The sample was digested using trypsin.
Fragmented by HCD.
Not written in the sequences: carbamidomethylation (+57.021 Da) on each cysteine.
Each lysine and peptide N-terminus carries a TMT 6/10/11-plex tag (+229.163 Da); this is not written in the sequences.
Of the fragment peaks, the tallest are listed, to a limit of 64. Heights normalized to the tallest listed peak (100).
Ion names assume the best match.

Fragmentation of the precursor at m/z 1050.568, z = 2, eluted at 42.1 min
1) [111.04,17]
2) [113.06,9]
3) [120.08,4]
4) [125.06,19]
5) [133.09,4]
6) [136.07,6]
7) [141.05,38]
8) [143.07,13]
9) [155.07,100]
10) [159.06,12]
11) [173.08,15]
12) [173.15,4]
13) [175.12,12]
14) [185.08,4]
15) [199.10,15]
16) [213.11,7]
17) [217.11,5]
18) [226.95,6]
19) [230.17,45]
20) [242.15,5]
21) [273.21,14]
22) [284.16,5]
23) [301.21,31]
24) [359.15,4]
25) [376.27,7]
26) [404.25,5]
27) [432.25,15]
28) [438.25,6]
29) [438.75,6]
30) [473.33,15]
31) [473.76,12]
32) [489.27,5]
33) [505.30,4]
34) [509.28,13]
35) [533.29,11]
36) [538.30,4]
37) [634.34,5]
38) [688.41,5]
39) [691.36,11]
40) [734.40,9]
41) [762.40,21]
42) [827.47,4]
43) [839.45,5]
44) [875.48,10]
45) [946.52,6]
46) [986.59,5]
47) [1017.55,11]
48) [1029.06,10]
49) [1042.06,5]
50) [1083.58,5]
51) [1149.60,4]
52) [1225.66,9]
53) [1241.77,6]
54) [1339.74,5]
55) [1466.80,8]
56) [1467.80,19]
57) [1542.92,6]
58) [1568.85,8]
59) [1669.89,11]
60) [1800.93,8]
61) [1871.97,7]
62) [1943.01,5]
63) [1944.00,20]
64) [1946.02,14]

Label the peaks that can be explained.
immonium Y = 136.07; y1 = 175.12; cleaved tag = 230.17; internal GAI = 242.15; a1 = 273.21; b1 = 301.21; a2 = 404.25; b2 = 432.25; a3 = 505.30; b3 = 533.29; y4 = 538.30; b4 = 634.34; b5 = 691.36; a6 = 734.40; b6 = 762.40; y7 = 839.45; b7 = 875.48; b8 = 946.52; b9 = 1017.55; parent-17^2 = 1042.06; y9 = 1083.58; y11 = 1225.66; y14 = 1466.80

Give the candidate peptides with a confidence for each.
AMTTGAIAAMLSTILYSR
Est. probability: 99%

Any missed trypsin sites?
Missed sites: 0.

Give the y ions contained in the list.
y1, y4, y7, y9, y11 and y14.

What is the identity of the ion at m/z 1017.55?
Peak at m/z 1017.55, assigned b9: the first 9 residues (AMTTGAIAA), charge 1+.